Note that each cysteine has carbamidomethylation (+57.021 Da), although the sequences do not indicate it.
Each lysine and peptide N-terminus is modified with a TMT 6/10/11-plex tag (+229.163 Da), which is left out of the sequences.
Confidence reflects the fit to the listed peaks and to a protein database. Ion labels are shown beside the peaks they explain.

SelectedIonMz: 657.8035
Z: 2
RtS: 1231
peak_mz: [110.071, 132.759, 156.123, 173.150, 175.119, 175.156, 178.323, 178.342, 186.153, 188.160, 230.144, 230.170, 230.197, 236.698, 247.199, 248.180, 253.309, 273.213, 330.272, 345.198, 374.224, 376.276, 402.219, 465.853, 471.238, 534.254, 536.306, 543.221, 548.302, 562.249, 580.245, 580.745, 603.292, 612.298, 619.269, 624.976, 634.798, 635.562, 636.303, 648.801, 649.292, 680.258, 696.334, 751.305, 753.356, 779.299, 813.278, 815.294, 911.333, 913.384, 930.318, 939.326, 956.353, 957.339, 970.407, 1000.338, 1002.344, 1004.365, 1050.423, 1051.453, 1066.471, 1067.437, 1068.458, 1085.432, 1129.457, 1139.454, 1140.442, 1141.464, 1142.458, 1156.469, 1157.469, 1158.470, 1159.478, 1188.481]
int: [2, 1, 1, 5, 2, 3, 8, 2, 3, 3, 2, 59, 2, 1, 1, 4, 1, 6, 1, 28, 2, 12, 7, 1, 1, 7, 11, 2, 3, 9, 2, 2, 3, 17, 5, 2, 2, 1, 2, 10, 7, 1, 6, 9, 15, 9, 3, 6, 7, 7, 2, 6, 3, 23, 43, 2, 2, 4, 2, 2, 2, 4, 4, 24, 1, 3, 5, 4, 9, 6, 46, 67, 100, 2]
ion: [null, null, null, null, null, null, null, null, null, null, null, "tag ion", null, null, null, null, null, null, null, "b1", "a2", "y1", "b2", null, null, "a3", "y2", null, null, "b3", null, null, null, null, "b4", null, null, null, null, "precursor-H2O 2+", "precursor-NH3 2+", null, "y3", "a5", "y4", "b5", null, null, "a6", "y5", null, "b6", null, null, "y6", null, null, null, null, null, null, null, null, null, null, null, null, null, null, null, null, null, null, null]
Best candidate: DGCGCCK [99%]
Mods: only the fixed ones
Intensity explained: 39%
Bond coverage: 6 of 6
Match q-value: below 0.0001
Precursor neutral mass: 1313.592 Da

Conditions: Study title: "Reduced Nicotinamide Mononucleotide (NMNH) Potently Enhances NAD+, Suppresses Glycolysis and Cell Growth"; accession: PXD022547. Taxon: Homo sapiens. Sample conditions: material: cultured cells. Proteolysis: trypsin. Mass spectrometer: Orbitrap Fusion Lumos. Fragmentation method: HCD.